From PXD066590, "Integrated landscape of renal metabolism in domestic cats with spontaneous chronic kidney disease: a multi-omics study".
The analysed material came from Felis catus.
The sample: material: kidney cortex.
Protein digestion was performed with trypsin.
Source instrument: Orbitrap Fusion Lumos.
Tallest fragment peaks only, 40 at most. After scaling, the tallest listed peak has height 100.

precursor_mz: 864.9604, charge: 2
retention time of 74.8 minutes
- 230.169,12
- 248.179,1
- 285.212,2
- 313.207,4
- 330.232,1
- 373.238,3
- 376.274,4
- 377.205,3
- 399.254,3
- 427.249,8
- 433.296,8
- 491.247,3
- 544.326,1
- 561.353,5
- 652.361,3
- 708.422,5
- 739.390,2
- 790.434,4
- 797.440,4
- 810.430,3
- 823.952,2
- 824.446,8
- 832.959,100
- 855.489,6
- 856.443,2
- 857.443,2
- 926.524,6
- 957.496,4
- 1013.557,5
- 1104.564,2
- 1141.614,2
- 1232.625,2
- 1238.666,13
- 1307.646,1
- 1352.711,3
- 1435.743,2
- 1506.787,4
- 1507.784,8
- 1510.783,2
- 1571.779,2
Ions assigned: 376.274 [y1 +K[+229.1629]] | 433.296 [y2 +G] | 561.353 [y3 +Q] | 708.422 [y4 +F] | 855.489 [y5 +F] | 926.524 [y6 +A] | 1013.557 [y7 +S] | 1141.614 [y8 +Q] | 1238.666 [y9 +P] | 1352.711 [y10 +N] | 377.205 [b1 +[+229.1629]-M[+15.9949]] | 491.247 [b2 +N] | 544.326 [y3-NH3] | 427.249 [b2-CH4SO] | 652.361 [b4-CH4SO] | 739.390 [b5-CH4SO] | 810.430 [b6-CH4SO] | 957.496 [b7-CH4SO] | 1104.564 [b8-CH4SO] | 1232.625 [b9-CH4SO] | 832.959 [p-CH4SO++] | 856.443 [p-NH3++] | 230.169 [tag ion]
Putative IDs:
  [+229.1629]-M[+15.9949]NPQSAFFQGK[+229.1629], 99%
Modifications: a TMT 6/10/11-plex tag on the N-terminus, oxidation on M1 and a TMT 6/10/11-plex tag on K11
Formula: C72[13C]8H123N17[15N]2O21S
Precursor mass error: -0.5 ppm
Bond coverage: 10 of 10
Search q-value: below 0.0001
Precursor neutral mass: 1727.906 Da
Order not fixed by the main ion series: none